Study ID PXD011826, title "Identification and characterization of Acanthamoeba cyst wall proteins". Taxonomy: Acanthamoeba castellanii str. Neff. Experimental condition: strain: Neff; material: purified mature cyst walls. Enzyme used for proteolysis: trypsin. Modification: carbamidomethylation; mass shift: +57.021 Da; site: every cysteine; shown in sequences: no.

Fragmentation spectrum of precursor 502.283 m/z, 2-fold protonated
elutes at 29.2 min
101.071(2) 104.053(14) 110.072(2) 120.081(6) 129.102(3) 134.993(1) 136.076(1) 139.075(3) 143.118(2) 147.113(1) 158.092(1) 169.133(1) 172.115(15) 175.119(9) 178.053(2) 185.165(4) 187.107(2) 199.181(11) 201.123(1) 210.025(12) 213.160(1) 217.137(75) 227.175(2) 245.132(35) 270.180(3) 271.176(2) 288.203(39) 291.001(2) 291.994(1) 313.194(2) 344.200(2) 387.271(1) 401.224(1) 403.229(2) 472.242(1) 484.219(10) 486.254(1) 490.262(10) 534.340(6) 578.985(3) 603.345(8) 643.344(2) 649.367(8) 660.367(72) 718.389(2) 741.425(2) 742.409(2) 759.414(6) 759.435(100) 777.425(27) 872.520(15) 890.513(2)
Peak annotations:
175.119: y1
288.203: y2
403.229: y3
490.262: y4
603.345: y5
660.367: y6
759.435: y7
872.520: y8
245.132: b2
344.200: b3
401.224: b4
158.092: y1-NH3
271.176: y2-NH3
643.344: y6-NH3
741.425: y7-H2O
742.409: y7-NH3
217.137: a2
185.165: internal-LV-CO
201.123: internal-LS
213.160: internal-LV
270.180: internal-LVG
104.053: imm(M)
Best match: MLVGLSDLR
Chance of being right: 99%
Alternative assignments: none
Chemical formula: C43H78N12O13S | Intensity explained: 75% | Bond coverage: 8 of 8